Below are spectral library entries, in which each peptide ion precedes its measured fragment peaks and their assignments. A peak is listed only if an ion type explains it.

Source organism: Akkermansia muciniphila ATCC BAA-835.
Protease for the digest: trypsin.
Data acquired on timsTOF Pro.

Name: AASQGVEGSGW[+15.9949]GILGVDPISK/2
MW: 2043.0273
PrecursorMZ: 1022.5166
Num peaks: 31
358.174 2 b4
372.186 1 internal SQGV
415.193 2 b5
444.279 14 y4
496.255 3 b6-H2O
497.233 2 b6-NH3
514.261 9 b6
541.294 1 y5-H2O
559.306 21 y5
625.291 1 b7-H2O
626.271 1 b7-NH3
643.301 5 b7
658.378 2 y6
700.319 2 b8
715.394 17 y7
769.340 3 b9-H2O
787.353 7 b9
826.366 7 b10-H2O
828.477 10 y8
844.374 20 b10
899.466 1 y18-NH3(2+)
941.558 1 y9
998.593 4 y10
1046.460 1 b11
1103.468 1 b12
1182.653 8 y11-H2O
1198.555 1 b13-H2O
1216.564 3 b13
1884.935 2 y19-NH3
1901.959 9 y19
2044.028 100 precursor
Match confidence: 90%

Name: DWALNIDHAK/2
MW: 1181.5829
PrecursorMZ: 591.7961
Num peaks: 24
253.094 2 internal DH
274.118 60 a2
284.102 11 b2-H2O
302.113 49 b2
355.208 29 y3
366.174 3 internal IDH
373.149 45 b3
441.244 5 y8(2+)
452.222 3 y4-H2O
456.240 2 internal LNID
470.234 20 y4
486.232 5 b4
525.772 3 y9-NH3(2+)
565.307 3 y5-H2O
583.255 2 b5-NH3
583.286 6 precursor-NH3(2+)
583.316 18 y5
600.278 2 b5
697.359 100 y6
793.412 8 y7-NH3
810.443 81 y7
881.481 97 y8
1067.565 8 y9
1182.587 57 precursor
Match confidence: 99%

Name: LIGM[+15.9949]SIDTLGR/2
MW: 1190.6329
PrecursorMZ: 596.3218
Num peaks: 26
199.180 4 a2
227.177 7 b2
284.196 8 b3
292.095 4 internal GM[+15.9949]S
345.223 5 y3
422.727 4 y8-CH4SO(2+)
431.228 10 b4
446.271 30 y4
454.728 3 y8(2+)
483.237 20 y9(2+)
518.265 6 b5
539.778 13 y10(2+)
544.280 3 y5-NH3
561.295 45 y5
564.323 7 precursor-CH4SO(2+)
587.315 9 precursor-H2O(2+)
674.378 25 y6
743.407 8 y7-H2O
761.413 70 y7
901.473 35 y9-CH4SO
908.447 13 y8
947.461 15 y9-H2O
965.471 86 y9
1014.559 9 y10-CH4SO
1078.549 35 y10
1191.633 100 precursor
Match confidence: 99%